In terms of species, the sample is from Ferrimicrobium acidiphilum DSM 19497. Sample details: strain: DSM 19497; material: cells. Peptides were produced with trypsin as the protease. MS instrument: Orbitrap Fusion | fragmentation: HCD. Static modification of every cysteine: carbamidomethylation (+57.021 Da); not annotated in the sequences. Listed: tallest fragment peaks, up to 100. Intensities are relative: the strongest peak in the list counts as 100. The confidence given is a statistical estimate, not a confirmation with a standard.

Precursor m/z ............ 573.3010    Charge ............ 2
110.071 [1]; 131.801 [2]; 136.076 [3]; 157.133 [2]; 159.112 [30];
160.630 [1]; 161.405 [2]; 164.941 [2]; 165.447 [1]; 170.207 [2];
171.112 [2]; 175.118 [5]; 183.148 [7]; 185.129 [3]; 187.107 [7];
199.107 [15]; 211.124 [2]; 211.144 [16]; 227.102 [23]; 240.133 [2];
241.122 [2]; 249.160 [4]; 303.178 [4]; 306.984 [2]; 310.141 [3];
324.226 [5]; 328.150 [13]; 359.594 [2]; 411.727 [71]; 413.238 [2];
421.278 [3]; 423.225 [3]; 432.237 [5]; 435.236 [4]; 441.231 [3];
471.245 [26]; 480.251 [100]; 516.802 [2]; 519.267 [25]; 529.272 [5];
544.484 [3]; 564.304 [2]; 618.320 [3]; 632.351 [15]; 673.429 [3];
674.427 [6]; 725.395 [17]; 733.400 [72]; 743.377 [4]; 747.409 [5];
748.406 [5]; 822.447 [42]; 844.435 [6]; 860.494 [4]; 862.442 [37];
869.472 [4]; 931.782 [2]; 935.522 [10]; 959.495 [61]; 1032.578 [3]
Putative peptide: SVPETISWAR
Probability: 99%
Backbone bonds with an ion: 7 of 9; From protein: Transaldolase (tal, A0A0D8FYC5); Location: 117-126; Measured neutral mass: 1144.587 Da; Specificity: one end was not made by the enzyme; Order not fixed by the main ion series: S1-V2, W8-A9
Peak annotations: 175.118 y1 | 432.237 y3 | 519.267 y4 | 632.351 y5 | 733.400 y6 | 862.442 y7 | 959.495 y8 | 480.251 y8^2 | 187.107 b2 | 844.435 y7-H2O | 471.245 y8-H2O^2 | 159.112 a2 | 199.107 internal PE-CO | 227.102 internal PE | 310.141 internal PET-H2O | 328.150 internal PET | 441.231 internal PETI